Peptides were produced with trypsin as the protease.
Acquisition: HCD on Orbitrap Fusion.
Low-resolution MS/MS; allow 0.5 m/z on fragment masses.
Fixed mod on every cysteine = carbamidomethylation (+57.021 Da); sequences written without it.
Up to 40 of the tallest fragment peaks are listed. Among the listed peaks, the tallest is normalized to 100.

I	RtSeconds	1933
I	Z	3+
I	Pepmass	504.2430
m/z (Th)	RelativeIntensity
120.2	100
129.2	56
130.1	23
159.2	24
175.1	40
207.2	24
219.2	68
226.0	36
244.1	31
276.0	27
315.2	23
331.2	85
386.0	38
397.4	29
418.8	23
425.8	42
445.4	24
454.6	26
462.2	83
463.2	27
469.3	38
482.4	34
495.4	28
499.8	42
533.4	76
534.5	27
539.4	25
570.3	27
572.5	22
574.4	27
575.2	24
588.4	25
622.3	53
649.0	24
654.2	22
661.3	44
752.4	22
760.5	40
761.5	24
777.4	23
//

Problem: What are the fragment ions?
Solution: 175.1: y(1); 331.2: y(3); 462.2: y(4); 533.4: y(5); 661.3: y(6); 276.0: b(2); 588.4: b(5); 425.8: b(7)^2+; 570.3: b(5)-18 or y(10)^2+; 120.2: imm. F; 463.2: y(4) isotope; 534.5: y(5) isotope

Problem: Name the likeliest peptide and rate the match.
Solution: KM(ox)PQSFDQAMGVR
Est. probability: 99%

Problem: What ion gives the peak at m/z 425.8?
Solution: The peak at m/z 425.8 is the ion b(7)^2+, which here means the first 7 residues (KMPQSFD), charge 2+.

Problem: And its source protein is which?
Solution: Methanol oxidation system protein MoxJ (moxJ, A0AAX3WCM5), residues 251 to 263; the same sequence is also encoded elsewhere (other genes: 2).